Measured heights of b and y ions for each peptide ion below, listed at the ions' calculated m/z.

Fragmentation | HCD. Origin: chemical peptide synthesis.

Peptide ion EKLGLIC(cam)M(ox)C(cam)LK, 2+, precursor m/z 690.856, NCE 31
147.113 162 y1
258.145 310 b2
260.197 67 y2
371.229 661 b3
420.228 162 y3
428.250 108 b4
541.334 108 b5
562.287 40 y9^2
567.263 149 y4
626.335 203 y10^2
654.419 67 b6
727.294 635 y5
840.378 580 y6
953.462 216 y7
1010.483 999 y8
1121.515 13 b9
1123.567 742 y9

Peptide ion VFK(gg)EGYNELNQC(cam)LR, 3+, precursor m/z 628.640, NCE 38
175.119 230 y1
247.144 60 b2
288.203 110 y2
448.234 210 y3
489.282 70 b3
576.292 290 y4
690.335 999 y5
803.419 380 y6
838.409 40 b6
932.462 110 y7
952.452 40 b7
1046.505 110 y8
1081.495 30 b8
1209.568 30 y9
1266.590 110 y10
1395.632 40 y11

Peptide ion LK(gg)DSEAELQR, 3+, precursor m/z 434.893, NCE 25
152.092 10 y2^2
175.119 180 y1
208.634 90 y3^2
273.156 10 y4^2
303.178 390 y2
308.674 70 y5^2
344.169 80 b5^2
356.229 50 b2
379.688 20 b6^2
416.262 999 y3
471.256 70 b3
545.304 829 y4
558.288 90 b4
595.294 40 y9^2
616.341 470 y5
687.331 509 b5
758.368 320 b6
887.411 170 b7

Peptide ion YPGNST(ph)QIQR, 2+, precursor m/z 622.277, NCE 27
175.119 90 y1
261.123 90 b2
303.178 110 y2
318.145 30 b3
416.262 60 y3
432.188 70 b4
519.220 20 b5
540.745 999 y9^2
544.320 120 y4
700.234 20 b6
725.334 20 y5
812.366 50 y6
926.409 30 y7
941.376 20 b8
983.431 260 y8
1069.435 20 b9
1080.483 50 y9

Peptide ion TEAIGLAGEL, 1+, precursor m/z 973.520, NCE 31
231.098 460 b2
261.145 60 y2
302.135 999 b3
318.166 130 y3
389.203 170 y4
415.219 150 b4
472.240 569 b5
502.287 90 y5
559.309 120 y6
585.324 240 b6
656.361 60 b7
672.393 60 y7
713.383 50 b8

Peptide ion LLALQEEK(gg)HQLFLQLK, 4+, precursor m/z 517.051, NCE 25
147.113 20 y1
227.175 170 b2
260.197 10 y2
298.213 40 b3
388.255 10 y3
411.297 10 b4
501.340 30 y4
513.808 20 y8^2
552.302 80 y12^3
589.997 180 y13^3
602.668 10 b14^3
613.676 999 y14^3
634.877 60 y9^2
648.408 70 y5
651.370 420 y15^3
699.399 60 y10^2
761.492 30 y6
763.920 170 y11^2
827.949 240 y12^2
884.491 70 y13^2
889.551 20 y7
920.010 20 y14^2

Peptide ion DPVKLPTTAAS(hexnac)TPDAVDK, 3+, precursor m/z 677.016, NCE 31
147.113 50 y1
213.087 130 b2
262.140 130 y2
312.155 430 b3
322.666 50 y6^2
361.208 70 y3
432.245 140 y4
440.250 400 b4
462.263 80 b9^2
497.782 20 b10^2
547.272 20 y5
553.334 999 b5
644.325 509 y6
650.387 20 b6
745.373 140 y7
751.435 20 b7
852.483 70 b8
923.520 80 b9
994.557 20 b10
1177.558 20 y10

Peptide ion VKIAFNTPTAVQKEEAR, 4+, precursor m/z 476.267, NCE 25
228.171 50 b2
246.156 50 y2
337.205 20 b6^2
341.255 10 b3
375.199 20 y3
376.872 230 y10^3
380.701 10 y6^2
387.729 40 b7^2
410.554 30 y11^3
412.292 20 b4
430.235 40 y7^2
465.754 90 y8^2
504.241 40 y4
516.278 150 y9^2
521.271 70 y14^3
552.970 60 b15^3
559.360 30 b5
564.804 999 y10^2
601.664 30 y16^3
615.328 90 y11^2
632.336 40 y5
672.349 30 y12^2
673.403 70 b6
745.884 10 y13^2
760.395 30 y6
774.451 20 b7
859.463 10 y7
930.500 20 y8

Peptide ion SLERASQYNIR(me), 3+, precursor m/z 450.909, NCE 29
189.135 70 y1
201.123 80 b2
290.166 10 y4^2
302.219 50 y2
416.262 150 y3
486.267 20 b4
511.281 110 y8^2
557.304 20 b5
575.802 999 y9^2
579.325 210 y4
632.344 130 y10^2
644.336 50 b6
707.383 30 y5
772.395 90 b7
794.416 20 y6
865.453 20 y7

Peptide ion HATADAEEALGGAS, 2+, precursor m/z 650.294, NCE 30
106.050 80 y1
177.087 180 y2
209.103 90 b2
234.108 60 y3
291.130 170 y4
310.151 30 b3
348.651 120 b7^2
381.188 30 b4
404.214 90 y5
413.172 599 b8^2
448.691 859 b9^2
475.251 30 y6
496.215 160 b5
505.233 290 b10^2
533.744 340 b11^2
562.254 90 b12^2
567.252 140 b6
696.295 250 b7
825.337 440 b8
896.374 999 b9
1009.458 240 b10
1066.480 110 b11
1123.501 140 b12